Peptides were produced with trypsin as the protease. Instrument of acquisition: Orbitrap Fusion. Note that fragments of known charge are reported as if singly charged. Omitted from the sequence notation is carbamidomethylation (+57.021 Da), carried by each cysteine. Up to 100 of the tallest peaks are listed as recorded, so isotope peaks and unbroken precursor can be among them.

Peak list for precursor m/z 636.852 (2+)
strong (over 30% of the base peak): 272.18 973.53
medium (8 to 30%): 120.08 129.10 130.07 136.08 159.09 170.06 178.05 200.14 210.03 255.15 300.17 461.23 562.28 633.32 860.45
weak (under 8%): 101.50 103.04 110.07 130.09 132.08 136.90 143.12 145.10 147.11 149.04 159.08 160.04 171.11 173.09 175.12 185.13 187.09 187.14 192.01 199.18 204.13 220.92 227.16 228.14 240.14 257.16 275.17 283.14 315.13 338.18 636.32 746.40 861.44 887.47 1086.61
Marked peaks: y1 (147.11); y2 (275.17); y4 (461.23); y5 (562.28); y6 (633.32); y7 (746.40); y8 (860.45); y9 (973.53); y10 (1086.61); b2 (300.17); y1-H2O (129.10); y1-NH3 (130.09); y2-H2O (257.16); a2 (272.18); internal-AT-CO (145.10); internal-TG (159.08); internal-AT (173.09); internal-LA (185.13); internal-IN (228.14); immonium W (159.09)
Best candidate: WIINLATGEQK [99%]
Modified residues: none
Molecular formula: C58H93N15O17
Calculated monoisotopic mass: 1271.6874 Da
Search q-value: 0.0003